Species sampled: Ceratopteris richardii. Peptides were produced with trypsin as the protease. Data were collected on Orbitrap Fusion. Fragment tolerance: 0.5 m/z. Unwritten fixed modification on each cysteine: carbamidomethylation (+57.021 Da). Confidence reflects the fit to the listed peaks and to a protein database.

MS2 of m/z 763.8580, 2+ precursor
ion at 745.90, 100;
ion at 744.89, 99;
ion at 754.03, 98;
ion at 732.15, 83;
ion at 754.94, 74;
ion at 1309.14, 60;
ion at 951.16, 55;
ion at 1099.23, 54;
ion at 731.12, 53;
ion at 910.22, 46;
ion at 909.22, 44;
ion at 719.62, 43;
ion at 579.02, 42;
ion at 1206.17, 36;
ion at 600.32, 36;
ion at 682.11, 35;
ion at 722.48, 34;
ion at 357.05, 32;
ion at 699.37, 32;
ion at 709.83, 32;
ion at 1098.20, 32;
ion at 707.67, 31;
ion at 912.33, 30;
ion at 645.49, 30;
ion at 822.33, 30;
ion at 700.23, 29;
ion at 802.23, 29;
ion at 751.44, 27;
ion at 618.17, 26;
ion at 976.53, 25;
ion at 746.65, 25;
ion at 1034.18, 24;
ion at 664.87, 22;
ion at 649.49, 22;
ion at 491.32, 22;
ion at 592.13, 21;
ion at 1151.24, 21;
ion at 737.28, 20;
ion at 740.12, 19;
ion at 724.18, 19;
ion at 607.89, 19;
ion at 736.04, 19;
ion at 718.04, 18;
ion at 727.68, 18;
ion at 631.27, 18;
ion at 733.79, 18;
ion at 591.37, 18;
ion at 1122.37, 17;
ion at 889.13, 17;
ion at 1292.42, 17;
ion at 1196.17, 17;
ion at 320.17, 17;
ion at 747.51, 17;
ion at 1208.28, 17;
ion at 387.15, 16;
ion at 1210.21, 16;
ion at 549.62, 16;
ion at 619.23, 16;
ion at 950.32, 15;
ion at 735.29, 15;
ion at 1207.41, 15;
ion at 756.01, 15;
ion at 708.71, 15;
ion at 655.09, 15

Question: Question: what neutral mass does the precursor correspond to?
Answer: 1525.701 Da, i.e. (m/z − 1.00728) × 2.

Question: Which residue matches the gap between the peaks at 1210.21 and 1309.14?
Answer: The interval measures 98.93 and matches valine (V), residue mass 99.07.

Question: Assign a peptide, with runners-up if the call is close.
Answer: LDVTM(+15.99)EDTM(+15.99)AAVAK [99%]

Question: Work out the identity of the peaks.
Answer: 1309.14 b(12); 951.16 y(9); 600.32 y(11)++; 1098.20 y(10); 822.33 y(8); 802.23 b(7)-H2O; 649.49 y(12)++; 1210.21 b(11); 549.62 y(10)++

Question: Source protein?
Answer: Uncharacterized protein (KP509_05G065800, A0A8T2UU74), residues 96 to 109.

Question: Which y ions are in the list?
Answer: y8, y9, y10, y11 and y12.

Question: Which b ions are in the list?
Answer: b11 and b12.